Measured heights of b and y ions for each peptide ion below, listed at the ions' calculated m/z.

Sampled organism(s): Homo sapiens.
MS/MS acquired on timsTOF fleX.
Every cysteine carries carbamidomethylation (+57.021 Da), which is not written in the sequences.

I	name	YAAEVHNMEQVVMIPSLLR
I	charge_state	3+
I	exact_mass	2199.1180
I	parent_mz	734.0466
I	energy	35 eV
  Ion m/z Abundance       ion
  698.456     0.558        y6
  708.391     0.442   y12(2+)
  785.358     1.000        b7
  829.496     0.558        y7
  916.398     0.596        b8
  928.565     0.385        y8
  947.997     0.394   y16(2+)
  983.516     0.942   y17(2+)
 1019.035     0.875   y18(2+)
 1027.633     0.346        y9
 1045.441     0.481        b9
 1155.692     0.452       y10
 1173.499     0.865       b10
 1284.734     0.385       y11
END

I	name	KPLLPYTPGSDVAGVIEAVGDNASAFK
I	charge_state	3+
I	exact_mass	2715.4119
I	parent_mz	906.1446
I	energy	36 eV
  Ion m/z Abundance       ion
  523.287     0.354        y5
  809.379     0.417        y8
  869.475     0.510   b17(2+)
  904.993     0.240   b18(2+)
  908.447     0.115        y9
  910.540     0.333        b8
  954.527     0.271   b19(2+)
  979.484     0.219       y10
  983.038     0.458   b20(2+)
 1108.527     1.000       y11
 1133.055     0.552   y23(2+)
END

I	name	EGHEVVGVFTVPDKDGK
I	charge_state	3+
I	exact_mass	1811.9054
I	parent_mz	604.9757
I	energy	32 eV
  Ion m/z Abundance       ion
  562.283     0.654        y5
  859.452     0.942        y8
  954.468     1.000        b9
 1006.520     0.865        y9
 1055.516     0.250       b10
 1105.589     0.404       y10
END

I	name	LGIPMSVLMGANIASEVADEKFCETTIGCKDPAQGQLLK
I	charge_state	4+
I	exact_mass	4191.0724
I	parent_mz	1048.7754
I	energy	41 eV
  Ion m/z Abundance       ion
  714.387     0.306   y13(2+)
  811.475     0.068        b8
  854.509     0.517        y8
  942.515     1.000        b9
  959.972     0.449   y17(2+)
  969.536     0.068        y9
  999.537     0.422       b10
 1033.506     0.435   y18(2+)
 1070.574     0.667       b11
 1097.631     0.347       y10
 1184.617     0.088       b12
 1304.641     0.490   y23(2+)
 1528.815     0.422       y14
END

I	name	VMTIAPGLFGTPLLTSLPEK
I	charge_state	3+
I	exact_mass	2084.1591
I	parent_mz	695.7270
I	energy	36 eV
  Ion m/z Abundance       ion
  787.456     0.160        y7
  900.540     0.039        y8
  930.512     0.110        b9
  987.533     0.145       b10
  997.593     1.000        y9
 1088.581     0.160       b11
 1098.641     0.096       y10
 1155.662     0.092       y11
END

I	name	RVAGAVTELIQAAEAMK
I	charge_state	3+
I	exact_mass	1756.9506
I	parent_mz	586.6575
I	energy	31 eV
  Ion m/z Abundance       ion
  655.389     0.224        b7
  748.366     0.586        y7
  784.431     1.000        b8
  861.450     0.552        y8
  897.515     0.362        b9
  974.534     0.345        y9
 1010.599     0.552       b10
 1103.577     0.569       y10
END

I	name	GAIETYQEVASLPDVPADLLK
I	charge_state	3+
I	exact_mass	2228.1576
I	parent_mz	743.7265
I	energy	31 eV
  Ion m/z Abundance       ion
  892.405     0.500        b8
  967.546     0.973        y9
  991.473     0.459        b9
 1149.542     1.000       b11
END

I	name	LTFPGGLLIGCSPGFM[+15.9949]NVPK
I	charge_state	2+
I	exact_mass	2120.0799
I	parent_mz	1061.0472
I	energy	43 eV
  Ion m/z Abundance       ion
  905.455     0.162        y8
  912.555     0.588        b9
  969.577     1.000       b10
  992.487     0.706        y9
 1152.518     0.323       y10
END

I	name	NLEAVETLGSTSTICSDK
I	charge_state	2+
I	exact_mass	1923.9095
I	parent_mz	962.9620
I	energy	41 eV
  Ion m/z Abundance       ion
  656.325     0.606        b6
  723.334     0.667        y6
  810.366     1.000        y7
  870.457     0.712        b8
  911.414     0.197        y8
  927.478     0.182        b9
  998.446     0.470        y9
 1055.467     0.379       y10
 1168.551     0.409       y11
END

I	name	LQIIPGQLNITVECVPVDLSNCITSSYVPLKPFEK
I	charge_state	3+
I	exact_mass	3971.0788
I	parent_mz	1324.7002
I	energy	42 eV
  Ion m/z Abundance       ion
  863.535     0.549        b8
  977.578     0.110        b9
 1147.590     0.583   y20(2+)
 1207.672     0.165       y10
 1419.821     1.000       b13
END

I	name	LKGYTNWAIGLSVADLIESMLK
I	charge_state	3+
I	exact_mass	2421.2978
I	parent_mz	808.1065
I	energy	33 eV
  Ion m/z Abundance       ion
  607.312     0.379        y5
  851.962     0.632   b16(2+)
  863.441     0.287        b7
  908.504     0.655   b17(2+)
  934.478     0.391        b8
  948.507     0.919        y8
  973.025     0.356   b18(2+)
 1019.544     1.000        y9
 1047.562     0.115        b9
 1104.584     0.736       b10
 1118.613     0.161       y10
 1205.645     0.517       y11
END

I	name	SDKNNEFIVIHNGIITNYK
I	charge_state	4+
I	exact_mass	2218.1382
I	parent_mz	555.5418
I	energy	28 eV
  Ion m/z Abundance       ion
  418.183     0.809    b7(2+)
  808.456     0.323        y7
  847.947     1.000   b15(2+)
  922.499     0.353        y8
  948.442     0.412        b8
 1047.510     0.662        b9
 1059.558     0.735        y9
END

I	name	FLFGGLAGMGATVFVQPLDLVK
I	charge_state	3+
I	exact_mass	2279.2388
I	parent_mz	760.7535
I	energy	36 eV
  Ion m/z Abundance       ion
  823.453     0.366   y16(2+)
  894.454     0.394        b9
  911.556     0.310        y8
  951.476     0.859       b10
 1022.513     0.155       b11
 1058.625     1.000        y9
 1123.560     0.690       b12
END